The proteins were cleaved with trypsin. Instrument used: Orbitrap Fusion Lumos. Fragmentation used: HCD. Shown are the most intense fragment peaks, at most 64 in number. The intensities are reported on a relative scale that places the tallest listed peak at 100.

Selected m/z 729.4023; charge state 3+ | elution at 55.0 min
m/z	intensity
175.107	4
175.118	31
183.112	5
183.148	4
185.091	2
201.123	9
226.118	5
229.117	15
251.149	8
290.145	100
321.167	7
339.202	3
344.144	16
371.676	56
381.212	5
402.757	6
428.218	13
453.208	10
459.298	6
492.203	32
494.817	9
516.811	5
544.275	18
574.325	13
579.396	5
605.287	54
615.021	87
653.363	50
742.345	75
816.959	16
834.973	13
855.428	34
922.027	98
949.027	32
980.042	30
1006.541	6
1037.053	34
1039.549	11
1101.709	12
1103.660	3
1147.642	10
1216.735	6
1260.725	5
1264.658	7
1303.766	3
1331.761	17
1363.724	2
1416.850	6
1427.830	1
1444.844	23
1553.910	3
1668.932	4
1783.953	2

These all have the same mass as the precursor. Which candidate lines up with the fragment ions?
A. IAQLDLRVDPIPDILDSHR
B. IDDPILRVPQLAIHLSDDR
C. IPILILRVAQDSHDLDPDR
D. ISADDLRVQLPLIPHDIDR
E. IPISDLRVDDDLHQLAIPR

B. Ion types: b and y; matched: 6 for A, 23 for B, 5 for C, 9 for D and 3 for E.

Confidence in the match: secure, 99%
What each peak is:
y1	175.118
a2	201.123
internal PQ	226.118
b2	229.117
internal IH	251.149
y2	290.145
internal PQL	339.202
b3	344.144
y6²⁺	371.676
y7²⁺	428.218
internal HLSD	453.208
y4	492.203
b10²⁺	574.325
internal PILRV	579.396
y5	605.287
y16³⁺	615.021
y17³⁺	653.363
y6	742.345
y14²⁺	816.959
y7	855.428
y16²⁺	922.027
b17²⁺	949.027
b18²⁺	1006.541
y18²⁺	1037.053
y9	1039.549
b10	1147.642
b11	1260.725
y11	1264.658
a12	1303.766
b12	1331.761
y12	1363.724
a13	1416.850
b13-NH3	1427.830
b13	1444.844